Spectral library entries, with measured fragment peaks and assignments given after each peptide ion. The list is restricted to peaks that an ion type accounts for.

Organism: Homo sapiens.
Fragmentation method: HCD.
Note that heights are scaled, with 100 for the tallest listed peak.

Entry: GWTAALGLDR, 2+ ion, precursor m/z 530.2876
145.098 7 TA-CO internal
155.083 8 TA-H2O internal
158.094 3 y1-NH3
159.093 9 imm(W)
173.094 9 TA internal
175.121 35 y1
185.130 2 AL internal
216.115 51 a2
226.099 2 b2-H2O
226.120 11 TAA-H2O internal
244.110 59 b2
244.132 7 TAA internal
273.121 6 y2-NH3
290.147 6 y2
327.148 15 b3-H2O
345.159 13 b3
386.202 2 y3-NH3
398.186 12 b4-H2O
399.731 20 y8-H2O^2+
403.234 5 y3
416.195 2 b4
443.227 5 y4-NH3
459.237 4 a5
460.255 73 y4
469.224 5 b5-H2O
487.234 4 b5
521.280 5 parent-H2O^2+
556.314 4 y5-NH3
573.341 57 y5
582.310 2 b6-H2O
627.353 2 y6-NH3
644.378 80 y6
715.416 63 y7
798.449 3 y8-H2O
816.464 100 y8
Chance of being right: 0.99